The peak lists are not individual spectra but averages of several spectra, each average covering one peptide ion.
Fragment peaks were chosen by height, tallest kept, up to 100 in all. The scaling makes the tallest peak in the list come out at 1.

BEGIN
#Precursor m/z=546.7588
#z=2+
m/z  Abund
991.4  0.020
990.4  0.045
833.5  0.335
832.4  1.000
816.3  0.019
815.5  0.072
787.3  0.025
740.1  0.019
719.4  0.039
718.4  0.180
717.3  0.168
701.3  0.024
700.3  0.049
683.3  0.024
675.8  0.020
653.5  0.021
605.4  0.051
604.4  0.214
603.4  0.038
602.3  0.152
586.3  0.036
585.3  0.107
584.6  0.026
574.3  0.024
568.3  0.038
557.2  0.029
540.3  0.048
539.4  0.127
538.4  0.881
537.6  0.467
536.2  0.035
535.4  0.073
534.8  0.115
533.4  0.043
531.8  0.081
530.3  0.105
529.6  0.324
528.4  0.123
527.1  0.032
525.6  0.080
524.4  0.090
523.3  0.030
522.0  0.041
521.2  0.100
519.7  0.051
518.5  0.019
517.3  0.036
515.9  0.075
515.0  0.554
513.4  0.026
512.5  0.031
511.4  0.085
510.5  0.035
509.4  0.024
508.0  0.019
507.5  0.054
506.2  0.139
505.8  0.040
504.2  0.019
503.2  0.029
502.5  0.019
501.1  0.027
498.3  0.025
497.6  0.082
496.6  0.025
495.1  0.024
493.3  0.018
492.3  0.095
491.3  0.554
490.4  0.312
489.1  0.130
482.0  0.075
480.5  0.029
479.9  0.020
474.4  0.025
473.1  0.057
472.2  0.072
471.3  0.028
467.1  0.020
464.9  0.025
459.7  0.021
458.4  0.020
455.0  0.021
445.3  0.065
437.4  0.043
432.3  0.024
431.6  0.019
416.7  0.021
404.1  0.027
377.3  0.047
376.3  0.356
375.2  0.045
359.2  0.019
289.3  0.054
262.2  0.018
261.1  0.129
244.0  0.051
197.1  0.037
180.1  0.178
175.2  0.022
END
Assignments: 175.2 y1 | 261.1 b2 | 289.3 y2 | 375.2 b3 | 376.3 y3 | 377.3 y3 M+1 | 471.3 b4-H2O | 472.2 b4-NH3 | 489.1 b4 | 490.4 y8^2 | 491.3 y4 | 492.3 y4 M+1 | 537.6 precursor-H2O^2 | 574.3 a5 | 585.3 b5-NH3 | 602.3 b5 | 603.4 b5 M+1 | 604.4 y5 | 605.4 y5 M+1 | 717.3 b6 | 718.4 y6 | 719.4 y6 M+1 | 787.3 b7-NH3 | 832.4 y7 | 833.5 y7 M+1
Top candidate: LM[Oxidation]NNLDSNR
Confidence in the match: confident
Other candidates: nothing close
Modified residues: oxidation on M2; Molecular formula: C42H73N15O17S; Calculated mass: 1091.5030 Da; Bonds covered: 8 of 8; Protein match: Protein S100-A4 (S100a4, P05942); Protein's organism: Rattus norvegicus

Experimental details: In terms of species, the sample is from Rattus norvegicus. Which fragmentation method? CID. Fragment masses are of low resolution, good to about 0.5 m/z.